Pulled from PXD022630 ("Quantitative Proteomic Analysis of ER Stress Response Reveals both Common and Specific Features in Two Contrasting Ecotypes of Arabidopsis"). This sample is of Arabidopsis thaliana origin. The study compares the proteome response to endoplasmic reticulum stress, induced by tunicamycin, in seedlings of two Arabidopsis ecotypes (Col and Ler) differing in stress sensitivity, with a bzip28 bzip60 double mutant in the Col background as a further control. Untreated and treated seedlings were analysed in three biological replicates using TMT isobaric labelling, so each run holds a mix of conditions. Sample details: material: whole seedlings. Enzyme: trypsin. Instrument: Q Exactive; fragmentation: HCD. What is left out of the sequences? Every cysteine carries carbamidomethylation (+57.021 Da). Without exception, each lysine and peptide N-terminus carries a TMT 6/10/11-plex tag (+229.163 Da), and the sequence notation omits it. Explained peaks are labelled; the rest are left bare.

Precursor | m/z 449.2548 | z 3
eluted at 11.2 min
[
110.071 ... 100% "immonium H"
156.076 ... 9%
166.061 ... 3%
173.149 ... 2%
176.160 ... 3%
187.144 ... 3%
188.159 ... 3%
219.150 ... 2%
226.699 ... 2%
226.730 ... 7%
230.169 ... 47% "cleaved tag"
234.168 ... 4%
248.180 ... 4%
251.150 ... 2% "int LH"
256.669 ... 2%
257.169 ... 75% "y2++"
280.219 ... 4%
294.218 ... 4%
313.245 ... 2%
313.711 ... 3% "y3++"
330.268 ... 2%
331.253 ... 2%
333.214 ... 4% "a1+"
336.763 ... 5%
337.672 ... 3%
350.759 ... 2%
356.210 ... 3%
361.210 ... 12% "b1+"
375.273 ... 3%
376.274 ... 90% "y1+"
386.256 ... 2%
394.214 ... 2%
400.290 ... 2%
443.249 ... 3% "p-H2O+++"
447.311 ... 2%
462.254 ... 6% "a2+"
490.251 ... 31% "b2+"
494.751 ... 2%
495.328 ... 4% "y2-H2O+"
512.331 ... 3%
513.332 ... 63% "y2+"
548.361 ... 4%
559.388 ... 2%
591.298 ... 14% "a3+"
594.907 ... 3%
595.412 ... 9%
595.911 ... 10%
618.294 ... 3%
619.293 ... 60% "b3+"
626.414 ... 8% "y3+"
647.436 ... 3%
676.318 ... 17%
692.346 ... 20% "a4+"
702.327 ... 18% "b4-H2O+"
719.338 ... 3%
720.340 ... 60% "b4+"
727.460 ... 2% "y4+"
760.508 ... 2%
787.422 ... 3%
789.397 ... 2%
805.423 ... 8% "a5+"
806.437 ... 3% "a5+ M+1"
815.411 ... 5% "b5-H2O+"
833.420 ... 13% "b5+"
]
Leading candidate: MEETLHK
Confidence: 99%
Also possible: none
PTMs: only the fixed ones | Calculated mass: 1344.7477 Da | Protein: Chaperone protein ClpC1, chloroplastic (CLPC1, Q9FI56) | Protein's organism: Arabidopsis thaliana | Order not shown by the fragments: none